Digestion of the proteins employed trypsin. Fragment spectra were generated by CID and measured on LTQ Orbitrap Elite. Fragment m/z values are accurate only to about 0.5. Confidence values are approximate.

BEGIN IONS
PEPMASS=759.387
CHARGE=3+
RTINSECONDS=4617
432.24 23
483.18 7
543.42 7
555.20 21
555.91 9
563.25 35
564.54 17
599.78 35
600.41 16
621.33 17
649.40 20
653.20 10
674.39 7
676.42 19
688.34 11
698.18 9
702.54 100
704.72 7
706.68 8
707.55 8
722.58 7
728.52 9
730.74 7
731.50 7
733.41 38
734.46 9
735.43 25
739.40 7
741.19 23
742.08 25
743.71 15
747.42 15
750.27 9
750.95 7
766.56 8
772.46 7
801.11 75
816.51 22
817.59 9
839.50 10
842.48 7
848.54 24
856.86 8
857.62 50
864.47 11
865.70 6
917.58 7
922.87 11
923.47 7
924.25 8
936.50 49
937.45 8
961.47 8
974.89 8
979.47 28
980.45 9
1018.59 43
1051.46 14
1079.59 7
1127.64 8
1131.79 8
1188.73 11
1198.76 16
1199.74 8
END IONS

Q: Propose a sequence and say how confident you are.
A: IPSAVGYQPTLAVDMGLMQER (prob. 99%)

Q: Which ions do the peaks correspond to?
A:
ion	m/z
y(3)	432.24
y(4)	563.25
b(11)^2	564.54
b(12)^2	599.78
b(13)^2	649.40
y(5)	676.42
b(7)	688.34
y(6)	733.41
y(6) M+1	734.46
b(15)^2	772.46
b(16)^2	801.11
b(8)	816.51
b(8) M+1	817.59
b(17)-H2O^2	848.54
b(17)^2	857.62
y(7)	864.47
b(18)^2	922.87
y(8)-H2O	961.47
y(8)	979.47
y(8) M+1	980.45
b(20)^2	1051.46
b(11)	1127.64
b(12)	1198.76
b(12) M+1	1199.74

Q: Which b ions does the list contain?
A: b7, b8, b11, b12, b13, b15, b16, b17, b18 and b20.

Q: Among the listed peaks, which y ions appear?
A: y3, y4, y5, y6, y7 and y8.